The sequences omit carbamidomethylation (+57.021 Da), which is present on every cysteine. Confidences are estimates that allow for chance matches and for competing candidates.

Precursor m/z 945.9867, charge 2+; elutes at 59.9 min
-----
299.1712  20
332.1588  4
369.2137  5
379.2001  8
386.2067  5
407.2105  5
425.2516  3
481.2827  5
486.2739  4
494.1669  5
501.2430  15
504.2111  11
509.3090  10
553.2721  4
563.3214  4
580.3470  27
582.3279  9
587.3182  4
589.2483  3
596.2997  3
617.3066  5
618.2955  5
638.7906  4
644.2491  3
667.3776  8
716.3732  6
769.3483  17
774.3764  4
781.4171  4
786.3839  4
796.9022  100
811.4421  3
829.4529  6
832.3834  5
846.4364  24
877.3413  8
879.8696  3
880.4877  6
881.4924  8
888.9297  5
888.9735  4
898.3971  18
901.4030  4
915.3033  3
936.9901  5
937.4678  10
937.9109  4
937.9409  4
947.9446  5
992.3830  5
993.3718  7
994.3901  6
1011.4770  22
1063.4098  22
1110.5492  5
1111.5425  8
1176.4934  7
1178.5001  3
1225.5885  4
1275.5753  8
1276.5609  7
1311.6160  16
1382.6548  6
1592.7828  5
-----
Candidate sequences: {"AQVPLASNVLESSSTMTR": "50%", "AQVPLASNVIESSSTMTR": "50%"}
The I/L forms fit the peaks equally well.
Measured neutral mass: 1889.959 Da
Assigned peaks (first sequence):
ion	m/z
b3	299.1712
internal PLAS	369.2137
b4-NH3	379.2001
internal LASN	386.2067
y3	407.2105
b5	509.3090
b6-NH3	563.3214
b6	580.3470
internal PLASNV	582.3279
b7	667.3776
y7	769.3483
b8	781.4171
y15^2	796.9022
y16^2	846.4364
b9	880.4877
y8	898.3971
precursor-H2O^2	936.9901
precursor-NH3^2	937.4678
y9	1011.4770
y10	1110.5492
y12	1311.6160
y13	1382.6548
y15	1592.7828
Looks chimeric with: ETICIVLADDTCPNDR (2+, m/z 946.43): y4 501.2430, b4 504.2111, b7 829.4529, y7 877.3413, y9 1063.4098, y10 1176.4934

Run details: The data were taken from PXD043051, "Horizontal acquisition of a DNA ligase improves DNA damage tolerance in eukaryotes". Sample: Adineta vaga. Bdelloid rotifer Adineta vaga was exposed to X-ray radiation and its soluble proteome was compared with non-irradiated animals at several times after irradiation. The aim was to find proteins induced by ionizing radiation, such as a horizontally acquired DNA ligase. Experimental condition: material: whole animal soluble protein extract. Digested with trypsin. Mass spectrometer used: timsTOF Pro.